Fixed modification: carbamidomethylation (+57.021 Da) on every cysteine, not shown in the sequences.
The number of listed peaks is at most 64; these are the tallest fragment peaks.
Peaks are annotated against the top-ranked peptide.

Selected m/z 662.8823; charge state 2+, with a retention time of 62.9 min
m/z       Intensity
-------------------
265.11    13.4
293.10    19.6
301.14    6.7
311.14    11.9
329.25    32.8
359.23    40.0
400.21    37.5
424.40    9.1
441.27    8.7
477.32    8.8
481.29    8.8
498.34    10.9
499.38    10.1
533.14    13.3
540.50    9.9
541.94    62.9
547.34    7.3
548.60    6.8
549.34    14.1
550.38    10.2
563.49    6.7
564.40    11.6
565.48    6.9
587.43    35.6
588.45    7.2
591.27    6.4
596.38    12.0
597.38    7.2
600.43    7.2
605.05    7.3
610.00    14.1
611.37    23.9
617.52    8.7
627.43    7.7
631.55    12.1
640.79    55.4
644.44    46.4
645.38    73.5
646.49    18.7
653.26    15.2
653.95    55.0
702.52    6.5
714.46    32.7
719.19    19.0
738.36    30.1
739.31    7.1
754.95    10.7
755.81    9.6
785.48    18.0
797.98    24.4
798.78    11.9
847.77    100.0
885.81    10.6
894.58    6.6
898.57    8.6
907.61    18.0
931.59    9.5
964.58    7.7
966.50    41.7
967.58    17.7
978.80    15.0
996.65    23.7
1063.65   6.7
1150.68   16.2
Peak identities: 329.25 = y3 | 400.21 = y4 | 499.38 = y5 | 600.43 = y6 | 714.46 = y8 | 785.48 = y9 | 898.57 = y10 | 540.50 = b5 | 611.37 = b6 | 996.65 = b11 | 1150.68 = b13 | 311.14 = y3-H2O | 481.29 = y5-H2O | 907.61 = b10-H2O | 653.95 = prec-H2O²⁺
Putative peptide: LIAELAGGTVAPGR
Certainty: 99%
Molecular formula: C58H101N17O18; Calculated mass: 1323.7510 Da; Error: -0.8 ppm; Matched intensity: 25%; Source protein: Phenylalanine--tRNA ligase beta subunit (pheT, Q1D6D9); Species: Myxococcus xanthus; Observed mass: 1323.750 Da

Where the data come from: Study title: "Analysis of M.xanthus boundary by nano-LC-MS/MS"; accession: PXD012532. Organism(s): Myxococcus xanthus DK 1622. Sample conditions: strain: DK1622; material: colony cells from interaction zone; medium: CTT agar (1.5%); pairing: wild type with wild type (non-boundary); genotype: wild type. Proteolytic enzyme: trypsin. Mass spectrometer LTQ Orbitrap Velos, fragmentation CID. The fragment scans are low resolution (about ±0.5 m/z).